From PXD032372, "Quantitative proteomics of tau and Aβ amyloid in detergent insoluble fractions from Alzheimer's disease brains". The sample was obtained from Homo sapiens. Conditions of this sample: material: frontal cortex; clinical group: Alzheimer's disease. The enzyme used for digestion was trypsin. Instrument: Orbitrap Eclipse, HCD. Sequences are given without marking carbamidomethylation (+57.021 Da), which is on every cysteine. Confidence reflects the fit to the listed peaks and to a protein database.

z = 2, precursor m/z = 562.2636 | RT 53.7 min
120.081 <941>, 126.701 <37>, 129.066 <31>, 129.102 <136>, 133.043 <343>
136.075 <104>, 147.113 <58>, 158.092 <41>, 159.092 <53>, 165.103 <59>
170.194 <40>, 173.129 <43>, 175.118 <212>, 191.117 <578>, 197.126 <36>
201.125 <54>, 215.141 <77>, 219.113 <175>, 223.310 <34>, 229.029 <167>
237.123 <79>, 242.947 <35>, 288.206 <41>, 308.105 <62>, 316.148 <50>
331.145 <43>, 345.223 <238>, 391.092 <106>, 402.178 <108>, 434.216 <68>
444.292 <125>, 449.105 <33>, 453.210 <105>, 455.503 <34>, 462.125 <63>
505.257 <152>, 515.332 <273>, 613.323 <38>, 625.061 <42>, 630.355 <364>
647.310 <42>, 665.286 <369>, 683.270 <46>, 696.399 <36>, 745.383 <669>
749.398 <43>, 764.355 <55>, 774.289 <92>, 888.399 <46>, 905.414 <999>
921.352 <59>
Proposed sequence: AFCDDAVGLR, 0.99
Mods: only the fixed ones | Explained intensity: 69% | Backbone bonds with an ion: 8 of 9 | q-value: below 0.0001 | Protein match: Rap1 GTPase-activating protein 2 (RAP1GAP2, Q684P5) | Position in protein: 226-235 | Species: Homo sapiens | Observed mass: 1122.513 Da | Residues the ladder does not order: A1-F2
Peaks accounted for:
120.081 <941> (imm(F)), 126.701 <37> (n/a), 129.066 <31> (n/a), 129.102 <136> (n/a), 133.043 <343> (imm(C(cam)))
136.075 <104> (n/a), 147.113 <58> (n/a), 158.092 <41> (y1-NH3), 159.092 <53> (n/a), 165.103 <59> (n/a)
170.194 <40> (n/a), 173.129 <43> (n/a), 175.118 <212> (y1), 191.117 <578> (a2), 197.126 <36> (n/a)
201.125 <54> (n/a), 215.141 <77> (n/a), 219.113 <175> (b2), 223.310 <34> (n/a), 229.029 <167> (n/a)
237.123 <79> (n/a), 242.947 <35> (n/a), 288.206 <41> (y2), 308.105 <62> (internal-FC), 316.148 <50> (n/a)
331.145 <43> (n/a), 345.223 <238> (y3), 391.092 <106> (internal-CDD), 402.178 <108> (n/a), 434.216 <68> (n/a)
444.292 <125> (y4), 449.105 <33> (n/a), 453.210 <105> (y8²⁺), 455.503 <34> (n/a), 462.125 <63> (internal-CDDA)
505.257 <152> (n/a), 515.332 <273> (y5), 613.323 <38> (n/a), 625.061 <42> (n/a), 630.355 <364> (y6)
647.310 <42> (n/a), 665.286 <369> (n/a), 683.270 <46> (n/a), 696.399 <36> (n/a), 745.383 <669> (y7)
749.398 <43> (n/a), 764.355 <55> (n/a), 774.289 <92> (n/a), 888.399 <46> (n/a), 905.414 <999> (y8)
921.352 <59> (n/a)
Looks chimeric with: TYHPDCFVCAVCR, 3+, precursor 562.24. Ions: 402.18 [b3]; 434.22 [y3]; 505.26 [y4]; 665.29 [y5]; 764.36 [y6]; 774.29 [b6]; 921.35 [b7]